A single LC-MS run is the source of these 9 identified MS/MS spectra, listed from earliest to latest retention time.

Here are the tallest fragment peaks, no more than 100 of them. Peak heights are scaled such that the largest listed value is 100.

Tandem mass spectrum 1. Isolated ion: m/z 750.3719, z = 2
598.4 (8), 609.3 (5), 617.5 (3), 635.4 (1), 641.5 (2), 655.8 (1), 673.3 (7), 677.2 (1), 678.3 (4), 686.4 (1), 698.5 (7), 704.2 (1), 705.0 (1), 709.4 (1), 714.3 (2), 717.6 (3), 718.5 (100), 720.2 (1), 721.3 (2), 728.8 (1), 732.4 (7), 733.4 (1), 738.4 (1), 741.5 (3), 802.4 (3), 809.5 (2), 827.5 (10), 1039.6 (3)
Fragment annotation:
641.5: y4+
698.5: y5+
827.5: y6+
1039.6: y8+
598.4: y9++
673.3: b5+
802.4: b6+
741.5: precursor-H2O++
Leading candidate: (+42.01)-M(+15.99)DRPDEGPPAK(+229.16)
How sure: 0.99
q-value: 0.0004 | Protein match: Testis-specific Y-encoded-like protein 2 (TSPYL2, Q9H2G4) | Measured neutral mass: 1498.729 Da

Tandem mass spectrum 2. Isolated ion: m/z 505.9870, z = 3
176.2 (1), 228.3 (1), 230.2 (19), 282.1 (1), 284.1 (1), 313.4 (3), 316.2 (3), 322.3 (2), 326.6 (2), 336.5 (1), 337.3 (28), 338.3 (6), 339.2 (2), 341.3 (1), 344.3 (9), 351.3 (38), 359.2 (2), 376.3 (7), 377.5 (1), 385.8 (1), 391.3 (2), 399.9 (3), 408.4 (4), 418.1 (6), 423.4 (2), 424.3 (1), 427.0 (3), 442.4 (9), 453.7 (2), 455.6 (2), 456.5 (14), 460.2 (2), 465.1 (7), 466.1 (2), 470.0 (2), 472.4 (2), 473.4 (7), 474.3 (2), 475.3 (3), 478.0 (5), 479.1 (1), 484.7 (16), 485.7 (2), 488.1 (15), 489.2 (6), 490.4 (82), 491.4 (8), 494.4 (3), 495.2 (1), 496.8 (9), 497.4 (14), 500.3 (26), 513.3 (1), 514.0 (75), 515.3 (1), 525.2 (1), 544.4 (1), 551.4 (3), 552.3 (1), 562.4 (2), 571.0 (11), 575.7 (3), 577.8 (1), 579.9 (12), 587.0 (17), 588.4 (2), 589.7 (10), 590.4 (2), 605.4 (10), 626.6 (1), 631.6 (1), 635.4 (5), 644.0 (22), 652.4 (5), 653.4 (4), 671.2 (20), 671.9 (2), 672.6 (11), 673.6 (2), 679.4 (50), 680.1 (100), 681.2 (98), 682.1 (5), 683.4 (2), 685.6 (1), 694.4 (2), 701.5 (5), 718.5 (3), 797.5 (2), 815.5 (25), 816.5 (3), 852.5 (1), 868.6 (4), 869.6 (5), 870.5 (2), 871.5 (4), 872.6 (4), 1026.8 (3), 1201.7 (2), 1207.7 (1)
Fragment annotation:
376.3: y1+
490.4: y2+
605.4: y3+
718.5: y4+
815.5: y5+
408.4: y5++
587.0: y6++
344.3: b1+
701.5: b2+
351.3: b2++
456.5: b4++
1026.8: b5+
514.0: b5++
571.0: b6++
472.4: y2-H2O+
473.4: y2-NH3+
588.4: y3-NH3+
797.5: y5-H2O+
316.2: a1+
500.3: precursor-H2O+++
377.5: y1+ 13C
474.3: y2-NH3+ 13C
491.4: y2+ 13C
816.5: y5+ 13C
Leading candidate: (+229.16)-NK(+229.16)PLDNK(+229.16)
How sure: 0.99
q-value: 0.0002 | Protein match: E3 ubiquitin-protein ligase RBBP6 (RBBP6, Q7Z6E9) | Measured neutral mass: 1514.939 Da

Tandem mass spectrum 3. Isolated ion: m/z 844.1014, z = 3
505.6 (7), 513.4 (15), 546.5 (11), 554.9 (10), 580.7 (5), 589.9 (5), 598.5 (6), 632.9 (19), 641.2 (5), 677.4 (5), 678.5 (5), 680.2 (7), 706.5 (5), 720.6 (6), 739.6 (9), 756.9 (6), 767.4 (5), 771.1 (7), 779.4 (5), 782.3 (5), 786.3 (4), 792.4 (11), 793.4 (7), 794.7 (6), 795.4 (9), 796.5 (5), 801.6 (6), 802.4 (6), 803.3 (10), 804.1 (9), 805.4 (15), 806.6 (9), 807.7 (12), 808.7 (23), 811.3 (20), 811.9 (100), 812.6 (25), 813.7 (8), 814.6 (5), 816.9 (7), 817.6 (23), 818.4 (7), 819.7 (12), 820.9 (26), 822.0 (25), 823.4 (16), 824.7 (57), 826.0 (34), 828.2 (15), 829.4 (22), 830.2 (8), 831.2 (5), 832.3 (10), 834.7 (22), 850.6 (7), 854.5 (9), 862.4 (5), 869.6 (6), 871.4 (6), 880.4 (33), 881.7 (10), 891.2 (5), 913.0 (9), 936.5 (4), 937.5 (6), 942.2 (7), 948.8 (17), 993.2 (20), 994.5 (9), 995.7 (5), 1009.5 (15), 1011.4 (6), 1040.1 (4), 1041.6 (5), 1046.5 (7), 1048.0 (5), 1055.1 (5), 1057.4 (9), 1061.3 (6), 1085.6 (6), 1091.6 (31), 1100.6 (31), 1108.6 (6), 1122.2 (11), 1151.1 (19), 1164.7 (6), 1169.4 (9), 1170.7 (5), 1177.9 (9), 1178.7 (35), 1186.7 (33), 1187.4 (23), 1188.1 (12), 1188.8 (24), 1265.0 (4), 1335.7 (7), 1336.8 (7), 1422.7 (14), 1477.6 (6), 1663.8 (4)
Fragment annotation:
513.4: y4+
1011.4: y9+
1108.6: y10+
554.9: y10++
598.5: y11++
677.4: y13++
869.6: y17++
913.0: y18++
993.2: y19++
1057.4: y20++
1100.6: y21++
546.5: b3+
706.5: b4+
880.4: b6+
632.9: b10++
1422.7: b12+
1663.8: b15+
832.3: b15++
1009.5: b18++
1122.2: b20++
1178.7: b21++
850.6: y7-NH3+
936.5: y8-H2O+
937.5: y8-NH3+
994.5: y9-NH3+
862.4: b6-H2O+
1046.5: b8-H2O+
823.4: b15-H2O++
1091.6: y10-NH3+ or y21-H2O++
995.7: y9-NH3+ 13C
Leading candidate: (+229.16)-TSQC(+57.02)SSPSLSASPGSPTRPQIR
How sure: 0.99
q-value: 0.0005 | Protein match: Zinc finger E-box-binding homeobox 1 (ZEB1, P37275) | Measured neutral mass: 2529.282 Da

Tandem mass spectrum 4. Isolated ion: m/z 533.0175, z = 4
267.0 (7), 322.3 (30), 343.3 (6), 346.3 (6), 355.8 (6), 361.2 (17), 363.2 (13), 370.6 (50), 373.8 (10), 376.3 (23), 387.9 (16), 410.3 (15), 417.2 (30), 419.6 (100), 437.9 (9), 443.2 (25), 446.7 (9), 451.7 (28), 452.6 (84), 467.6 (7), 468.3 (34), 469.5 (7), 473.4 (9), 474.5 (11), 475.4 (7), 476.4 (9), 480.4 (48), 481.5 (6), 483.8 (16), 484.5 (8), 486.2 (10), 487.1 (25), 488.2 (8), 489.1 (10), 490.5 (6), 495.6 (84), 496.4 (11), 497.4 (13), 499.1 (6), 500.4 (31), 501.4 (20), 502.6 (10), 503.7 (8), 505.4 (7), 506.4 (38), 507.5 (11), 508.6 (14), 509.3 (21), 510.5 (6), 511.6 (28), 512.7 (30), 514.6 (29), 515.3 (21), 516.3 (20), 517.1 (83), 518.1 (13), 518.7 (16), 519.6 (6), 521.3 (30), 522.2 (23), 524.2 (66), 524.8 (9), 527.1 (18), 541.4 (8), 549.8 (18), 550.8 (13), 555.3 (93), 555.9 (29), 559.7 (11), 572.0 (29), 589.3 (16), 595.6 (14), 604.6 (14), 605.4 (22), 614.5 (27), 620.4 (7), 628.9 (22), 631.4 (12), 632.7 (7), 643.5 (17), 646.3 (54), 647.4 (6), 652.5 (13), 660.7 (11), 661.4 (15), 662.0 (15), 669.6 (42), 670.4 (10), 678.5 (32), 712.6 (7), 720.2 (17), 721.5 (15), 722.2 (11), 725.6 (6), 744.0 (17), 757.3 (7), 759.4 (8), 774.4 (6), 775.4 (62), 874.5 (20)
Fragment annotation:
506.4: y9++
549.8: y10++
614.5: y11++
678.5: y12++
744.0: y13++
343.3: b1+
480.4: b2+
643.5: b3+
322.3: b3++
774.4: b4+
387.9: b4++
417.2: y3-H2O+
481.5: b2+ 13C
Leading candidate: (+229.16)-LHYMQESPGTSHPM(+15.99)LR
How sure: 0.99
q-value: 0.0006 | Protein match: Guanine nucleotide exchange protein SMCR8 (SMCR8, Q8TEV9) | Measured neutral mass: 2128.041 Da

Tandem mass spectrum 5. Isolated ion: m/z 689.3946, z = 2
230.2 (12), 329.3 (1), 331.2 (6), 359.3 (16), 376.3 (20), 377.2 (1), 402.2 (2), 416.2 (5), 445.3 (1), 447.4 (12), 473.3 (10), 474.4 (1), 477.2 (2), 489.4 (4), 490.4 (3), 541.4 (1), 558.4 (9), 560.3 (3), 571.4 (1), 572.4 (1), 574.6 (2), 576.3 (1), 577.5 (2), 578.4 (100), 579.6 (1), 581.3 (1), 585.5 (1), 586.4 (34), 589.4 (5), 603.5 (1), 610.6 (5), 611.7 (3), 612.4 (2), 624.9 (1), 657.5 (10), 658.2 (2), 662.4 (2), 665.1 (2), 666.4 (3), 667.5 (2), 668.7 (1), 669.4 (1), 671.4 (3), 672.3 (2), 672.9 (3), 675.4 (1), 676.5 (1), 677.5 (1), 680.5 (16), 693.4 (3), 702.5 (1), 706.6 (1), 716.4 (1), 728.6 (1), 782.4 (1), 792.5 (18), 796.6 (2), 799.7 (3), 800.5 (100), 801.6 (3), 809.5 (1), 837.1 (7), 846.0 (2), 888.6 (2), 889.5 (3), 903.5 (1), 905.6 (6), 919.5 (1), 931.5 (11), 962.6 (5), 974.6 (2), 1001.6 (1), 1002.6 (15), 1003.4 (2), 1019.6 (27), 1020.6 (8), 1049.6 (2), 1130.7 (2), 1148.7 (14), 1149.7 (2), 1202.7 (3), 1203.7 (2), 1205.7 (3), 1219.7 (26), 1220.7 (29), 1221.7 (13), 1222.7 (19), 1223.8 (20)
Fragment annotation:
376.3: y1+
447.4: y2+
578.4: y3+
693.4: y4+
792.5: y5+
905.6: y6+
962.6: y7+
1019.6: y8+
359.3: b1+
416.2: b2+
473.3: b3+
586.4: b4+
800.5: b6+
931.5: b7+
1002.6: b8+
560.3: y3-H2O+
331.2: a1+
558.4: a4+
657.5: a5+
680.5: precursor-H2O++
377.2: y1+ 13C
474.4: b3+ 13C
579.6: y3+ 13C
801.6: b6+ 13C
1003.4: b8+ 13C
1020.6: y8+ 13C
Leading candidate: (+229.16)-EGGLVDMAK(+229.16)
How sure: 0.99
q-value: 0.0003 | Protein match: Biorientation of chromosomes in cell division protein 1-like 1 (BOD1L1, Q8NFC6) | Measured neutral mass: 1376.775 Da

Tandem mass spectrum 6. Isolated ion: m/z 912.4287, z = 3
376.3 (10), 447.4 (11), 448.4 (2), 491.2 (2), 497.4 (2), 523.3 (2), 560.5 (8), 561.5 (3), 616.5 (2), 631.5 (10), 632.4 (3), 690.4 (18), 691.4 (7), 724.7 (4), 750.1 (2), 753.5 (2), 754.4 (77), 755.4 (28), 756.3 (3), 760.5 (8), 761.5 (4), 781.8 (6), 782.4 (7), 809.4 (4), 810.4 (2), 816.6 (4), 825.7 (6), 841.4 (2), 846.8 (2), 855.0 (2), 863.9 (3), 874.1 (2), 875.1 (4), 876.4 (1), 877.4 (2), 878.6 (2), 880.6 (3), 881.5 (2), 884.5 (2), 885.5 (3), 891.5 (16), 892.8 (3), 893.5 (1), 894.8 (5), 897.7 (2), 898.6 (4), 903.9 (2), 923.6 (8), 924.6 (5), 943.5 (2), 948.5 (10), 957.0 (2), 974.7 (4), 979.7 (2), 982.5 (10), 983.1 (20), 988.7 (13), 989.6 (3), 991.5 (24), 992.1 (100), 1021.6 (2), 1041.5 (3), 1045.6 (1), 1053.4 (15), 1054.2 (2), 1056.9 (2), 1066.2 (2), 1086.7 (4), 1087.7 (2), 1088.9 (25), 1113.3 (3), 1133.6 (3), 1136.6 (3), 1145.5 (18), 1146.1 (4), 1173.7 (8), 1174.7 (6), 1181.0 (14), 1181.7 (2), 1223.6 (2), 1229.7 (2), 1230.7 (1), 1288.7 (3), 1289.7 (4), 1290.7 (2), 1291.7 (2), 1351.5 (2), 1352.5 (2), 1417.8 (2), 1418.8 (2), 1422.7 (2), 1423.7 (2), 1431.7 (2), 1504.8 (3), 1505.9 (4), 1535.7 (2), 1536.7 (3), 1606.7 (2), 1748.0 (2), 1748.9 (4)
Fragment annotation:
376.3: y1+
447.4: y2+
560.5: y3+
631.5: y4+
760.5: y5+
923.6: y6+
1086.7: y7+
1173.7: y8+
1288.7: y9+
1417.8: y10+
1504.8: y11+
1748.0: y13+
991.5: y15++
754.4: b4+
781.8: b11++
988.7: b14++
1053.4: b15++
1145.5: b17++
1181.0: b18++
982.5: y15-H2O++
448.4: y2+ 13C
561.5: y3+ 13C
632.4: y4+ 13C
755.4: b4+ 13C
761.5: y5+ 13C
924.6: y6+ 13C
1087.7: y7+ 13C
1174.7: y8+ 13C
1418.8: y10+ 13C
1505.9: y11+ 13C
Leading candidate: (+229.16)-DM(+15.99)FDPHGWSEDSYYEALAK(+229.16)
How sure: 0.99
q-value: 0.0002 | Protein match: SAP30-binding protein (SAP30BP, Q9UHR5) | Measured neutral mass: 2734.264 Da

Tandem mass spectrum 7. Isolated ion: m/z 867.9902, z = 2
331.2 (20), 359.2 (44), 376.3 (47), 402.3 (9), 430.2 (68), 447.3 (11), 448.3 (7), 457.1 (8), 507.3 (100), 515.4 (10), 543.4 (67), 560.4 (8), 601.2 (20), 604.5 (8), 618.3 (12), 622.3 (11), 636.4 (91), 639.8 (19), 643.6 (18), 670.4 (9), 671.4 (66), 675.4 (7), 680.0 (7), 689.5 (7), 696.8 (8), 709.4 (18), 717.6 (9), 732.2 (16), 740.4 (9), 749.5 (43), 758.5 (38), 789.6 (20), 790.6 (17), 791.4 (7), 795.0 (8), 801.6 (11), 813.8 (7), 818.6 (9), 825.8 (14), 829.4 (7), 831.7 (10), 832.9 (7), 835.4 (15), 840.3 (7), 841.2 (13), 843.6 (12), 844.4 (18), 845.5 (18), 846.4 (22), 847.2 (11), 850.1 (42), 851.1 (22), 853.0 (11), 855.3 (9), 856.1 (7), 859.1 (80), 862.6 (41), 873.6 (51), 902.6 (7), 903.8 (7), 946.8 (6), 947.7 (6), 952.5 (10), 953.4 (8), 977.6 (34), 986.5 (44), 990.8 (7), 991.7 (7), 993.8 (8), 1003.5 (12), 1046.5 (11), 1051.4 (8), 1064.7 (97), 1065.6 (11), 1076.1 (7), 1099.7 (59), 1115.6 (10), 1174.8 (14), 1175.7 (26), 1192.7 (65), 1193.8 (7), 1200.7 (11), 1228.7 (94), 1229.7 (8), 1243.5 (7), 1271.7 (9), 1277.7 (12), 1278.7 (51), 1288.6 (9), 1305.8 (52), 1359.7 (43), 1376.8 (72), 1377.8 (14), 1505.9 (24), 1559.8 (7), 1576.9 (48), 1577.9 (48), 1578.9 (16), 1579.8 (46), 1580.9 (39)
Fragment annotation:
376.3: y1+
507.3: y2+
636.4: y3+
749.5: y4+
862.6: y5+
977.6: y6+
1064.7: y7+
1192.7: y8+
1305.8: y9+
1376.8: y10+
359.2: b1+
430.2: b2+
543.4: b3+
671.4: b4+
758.5: b5+
873.6: b6+
986.5: b7+
1099.7: b8+
1228.7: b9+
1359.7: b10+
618.3: y3-H2O+
1175.7: y8-NH3+
680.0: y10-H2O++
740.4: b5-H2O+
331.2: a1+
402.3: a2+
515.4: a3+
1200.7: a9+
845.5: a6+ or y5-NH3+
859.1: precursor-H2O++
1065.6: y7+ 13C
1193.8: y8+ 13C
1229.7: b9+ 13C
1377.8: y10+ 13C
Leading candidate: (+229.16)-EALQSDLLEMK(+229.16)
How sure: 0.99
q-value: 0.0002 | Protein match: GRIP and coiled-coil domain-containing protein 2 (GCC2, Q8IWJ2) | Measured neutral mass: 1733.966 Da

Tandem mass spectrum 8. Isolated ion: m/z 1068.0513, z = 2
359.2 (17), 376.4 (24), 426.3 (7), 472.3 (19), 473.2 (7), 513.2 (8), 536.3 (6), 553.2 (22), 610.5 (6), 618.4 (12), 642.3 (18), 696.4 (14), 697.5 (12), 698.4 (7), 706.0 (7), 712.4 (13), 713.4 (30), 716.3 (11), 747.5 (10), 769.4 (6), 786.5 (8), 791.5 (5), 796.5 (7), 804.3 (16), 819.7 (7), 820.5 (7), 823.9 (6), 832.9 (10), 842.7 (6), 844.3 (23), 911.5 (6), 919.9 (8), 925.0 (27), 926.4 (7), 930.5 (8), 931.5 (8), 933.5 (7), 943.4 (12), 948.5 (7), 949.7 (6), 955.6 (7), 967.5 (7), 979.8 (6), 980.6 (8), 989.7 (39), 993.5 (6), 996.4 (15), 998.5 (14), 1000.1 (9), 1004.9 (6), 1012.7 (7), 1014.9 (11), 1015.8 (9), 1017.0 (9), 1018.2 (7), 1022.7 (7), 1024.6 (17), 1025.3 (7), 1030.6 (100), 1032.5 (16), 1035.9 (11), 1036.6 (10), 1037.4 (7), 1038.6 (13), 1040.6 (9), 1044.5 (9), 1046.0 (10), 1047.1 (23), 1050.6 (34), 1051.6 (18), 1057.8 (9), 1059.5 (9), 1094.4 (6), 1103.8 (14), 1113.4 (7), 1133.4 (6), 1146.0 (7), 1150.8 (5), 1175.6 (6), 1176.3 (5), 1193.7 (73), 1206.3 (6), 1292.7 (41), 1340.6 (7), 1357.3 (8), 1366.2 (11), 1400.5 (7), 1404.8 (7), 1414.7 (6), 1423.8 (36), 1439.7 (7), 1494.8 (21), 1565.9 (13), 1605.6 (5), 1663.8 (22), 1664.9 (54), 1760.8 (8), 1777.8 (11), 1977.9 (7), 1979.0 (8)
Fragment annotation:
376.4: y1+
610.5: y3+
796.5: y5+
1663.8: y12+
359.2: b1+
472.3: b2+
948.5: b6+
930.5: b6-H2O+
791.5: a5+
473.2: b2+ 13C
Leading candidate: (+229.16)-EIPYSEDFEVSSFK(+229.16)
How sure: 0.90
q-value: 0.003 | Protein match: Centrosome-associated protein 350 (CEP350, Q5VT06) | Measured neutral mass: 2134.088 Da

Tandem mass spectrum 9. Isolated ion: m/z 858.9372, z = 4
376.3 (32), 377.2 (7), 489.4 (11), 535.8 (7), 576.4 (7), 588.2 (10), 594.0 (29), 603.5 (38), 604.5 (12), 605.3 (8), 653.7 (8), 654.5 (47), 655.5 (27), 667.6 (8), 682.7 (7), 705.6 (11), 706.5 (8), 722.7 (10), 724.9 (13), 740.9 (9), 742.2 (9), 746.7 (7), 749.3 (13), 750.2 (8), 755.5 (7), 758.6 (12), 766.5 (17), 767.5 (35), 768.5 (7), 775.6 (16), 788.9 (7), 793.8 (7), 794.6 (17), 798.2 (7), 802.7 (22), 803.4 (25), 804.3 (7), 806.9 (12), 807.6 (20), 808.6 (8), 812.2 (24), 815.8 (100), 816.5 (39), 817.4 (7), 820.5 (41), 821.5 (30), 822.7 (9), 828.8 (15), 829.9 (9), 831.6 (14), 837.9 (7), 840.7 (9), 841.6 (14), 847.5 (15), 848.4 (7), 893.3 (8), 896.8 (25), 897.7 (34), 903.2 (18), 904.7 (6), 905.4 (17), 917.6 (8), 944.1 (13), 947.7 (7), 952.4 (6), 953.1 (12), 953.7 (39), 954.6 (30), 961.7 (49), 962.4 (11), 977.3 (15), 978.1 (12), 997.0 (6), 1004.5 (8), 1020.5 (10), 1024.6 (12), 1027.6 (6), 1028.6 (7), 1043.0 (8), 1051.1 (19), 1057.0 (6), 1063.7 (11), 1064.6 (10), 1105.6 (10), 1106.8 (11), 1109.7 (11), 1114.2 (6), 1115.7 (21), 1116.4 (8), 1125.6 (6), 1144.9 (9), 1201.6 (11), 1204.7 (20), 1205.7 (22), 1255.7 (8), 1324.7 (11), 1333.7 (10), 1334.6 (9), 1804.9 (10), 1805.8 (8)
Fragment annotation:
376.3: y1+
489.4: y2+
603.5: y3+
766.5: y4+
815.8: y13++
977.3: y15++
705.6: b5+
820.5: b6+
917.6: b7+
1004.5: b8+
1105.6: b9+
1204.7: b10+
1333.7: b11+
1063.7: y8-H2O+
812.2: b13-H2O++
377.2: y1+ 13C
604.5: y3+ 13C
1334.6: b11+ 13C
Leading candidate: (+229.16)-YLAGADPSTVEM(+15.99)C(+57.02)YPPIIQSGGNYNLK(+229.16)
How sure: 0.99
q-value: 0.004 | Protein match: FACT complex subunit SPT16 (SUPT16H, Q9Y5B9) | Measured neutral mass: 3431.720 Da

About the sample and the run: Species: Homo sapiens. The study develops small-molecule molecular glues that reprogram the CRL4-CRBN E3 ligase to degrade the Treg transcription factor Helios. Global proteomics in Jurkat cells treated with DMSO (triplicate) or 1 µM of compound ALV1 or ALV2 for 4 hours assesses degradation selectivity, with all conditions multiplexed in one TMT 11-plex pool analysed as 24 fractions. Conditions of this sample: run type: fraction series; strain: Jurkat; material: cells; health: T-cell acute lymphoblastic leukemia cell line; time: 4 hours; tmt channels: vehicle (DMSO) x3, ALV1 1 µM, ALV2 1 µM; fraction: 23. The digest was prepared with trypsin. MS instrument: Orbitrap Fusion Lumos | fragmentation: CID. Fragment m/z values are accurate only to about 0.5.